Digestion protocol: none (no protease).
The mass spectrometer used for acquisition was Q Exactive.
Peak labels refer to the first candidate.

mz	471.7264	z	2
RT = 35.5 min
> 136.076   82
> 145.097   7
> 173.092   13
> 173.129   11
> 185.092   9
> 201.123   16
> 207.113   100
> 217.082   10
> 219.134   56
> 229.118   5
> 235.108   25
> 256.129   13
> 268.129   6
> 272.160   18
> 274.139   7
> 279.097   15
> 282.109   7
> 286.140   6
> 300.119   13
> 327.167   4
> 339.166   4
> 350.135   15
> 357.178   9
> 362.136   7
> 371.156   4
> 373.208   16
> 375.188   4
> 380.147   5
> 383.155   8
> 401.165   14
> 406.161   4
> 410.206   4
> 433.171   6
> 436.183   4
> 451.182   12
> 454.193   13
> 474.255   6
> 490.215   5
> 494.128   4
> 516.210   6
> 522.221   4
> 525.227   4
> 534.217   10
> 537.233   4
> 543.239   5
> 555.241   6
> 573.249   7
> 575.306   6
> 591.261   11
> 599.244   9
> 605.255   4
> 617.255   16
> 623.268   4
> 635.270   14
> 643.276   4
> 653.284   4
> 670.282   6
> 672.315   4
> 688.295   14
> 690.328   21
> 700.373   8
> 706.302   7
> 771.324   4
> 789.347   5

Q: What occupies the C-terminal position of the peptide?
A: The residue is valine (V).

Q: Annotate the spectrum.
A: y2 at 219.134 | b2 at 235.108 | b3 at 350.135 | b4 at 451.182 | b6 at 653.284 | y2-H2O at 201.123 | y3-H2O at 272.160 | y4-H2O at 373.208 | y5-H2O at 474.255 | y6-H2O at 575.306 | y7-H2O at 690.328 | b4-H2O at 433.171 | b5-H2O at 534.217 | b6-H2O at 635.270 | b7-H2O at 706.302 | a2 at 207.113 | int. TA-CO at 145.097 | int. TA at 173.092 | int. DT at 217.082 | int. TTA-H2O at 256.129 | int. TTA at 274.139 | int. YD at 279.097 | int. YDT-H2O at 362.136 | int. TTTA at 375.188 | int. YDT at 380.147 | Imm-Y at 136.076

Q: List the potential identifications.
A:
- AYDTTTATV	very strong, 99%